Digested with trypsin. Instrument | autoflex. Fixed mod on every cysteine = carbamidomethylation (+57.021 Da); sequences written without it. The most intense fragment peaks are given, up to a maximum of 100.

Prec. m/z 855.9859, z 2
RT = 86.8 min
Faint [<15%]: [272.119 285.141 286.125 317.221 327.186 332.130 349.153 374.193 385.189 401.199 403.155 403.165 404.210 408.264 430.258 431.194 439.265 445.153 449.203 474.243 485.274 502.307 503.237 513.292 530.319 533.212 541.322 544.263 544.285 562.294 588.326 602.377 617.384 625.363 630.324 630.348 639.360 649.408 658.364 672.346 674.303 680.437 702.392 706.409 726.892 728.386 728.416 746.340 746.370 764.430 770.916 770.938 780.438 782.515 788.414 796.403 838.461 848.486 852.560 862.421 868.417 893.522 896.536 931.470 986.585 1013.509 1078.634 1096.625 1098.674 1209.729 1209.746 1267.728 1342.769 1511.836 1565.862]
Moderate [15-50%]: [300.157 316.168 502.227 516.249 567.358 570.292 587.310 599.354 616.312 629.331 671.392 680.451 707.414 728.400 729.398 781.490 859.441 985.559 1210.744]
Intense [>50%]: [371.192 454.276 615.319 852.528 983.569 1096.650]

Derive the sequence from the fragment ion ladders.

Neutral mass 1709.957 Da (precursor m/z 855.9859, 2+).

With water plus a proton (19.018) as the starting point, the y ladder from the C-terminus reads:
y ion 317.221: +298.203 = residues not identified by this step
y ion 454.276: +137.055 = H
y ion 567.358: +113.082 = L/I
y ion 680.451: +113.093 = L/I
y ion 781.490: +101.039 = T
y ion 852.528: +71.038 = A
y ion 983.569: +131.041 = M
y ion 1096.650: +113.081 = L/I
y ion 1209.746: +113.096 = L/I
Whole peptide (MH+) minus the last y ion: 501.22 = residues not identified by this step

b series (read from the N-terminus; start 1.007, a proton):
b ion 300.157: +299.150 = a gap, perhaps L/I + W
b ion 371.192: +71.035 = A
b ion 502.227: +131.035 = M
b ion 615.319: +113.092 = L/I
b ion 728.400: +113.081 = L/I
b ion 859.441: +131.041 = M

Reading, N- to C-terminus: [299.150]AMLLMATLLH[298.203] (unresolved stretches are given as masses). Leu and Ile weigh the same, so both are written L.

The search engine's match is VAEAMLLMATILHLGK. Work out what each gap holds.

The gap of 299.150 is VAE, calculated 299.148.
The gap of 298.203 is LGK, calculated 298.200.
Its calculated mass is 1709.957 Da, and the precursor gives 1709.957.

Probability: 99%
Explained peaks: y9 983.569 | y10 1096.650 | y8 852.528 | y4 454.276 | b4 371.192 | b6 615.319 | y7 781.490 | b5 502.227 | b8 859.441 | y5 567.358 | y6 680.451 | b7 728.400 | b3 300.157 | internal AML 316.168 | internal AEAM 403.165 | y11 1209.746 | b10-H2O 1013.509 | y10-H2O 1078.634 | y14²⁺ 770.938 | y3 317.221 | internal EAM 332.130 | y13²⁺ 706.409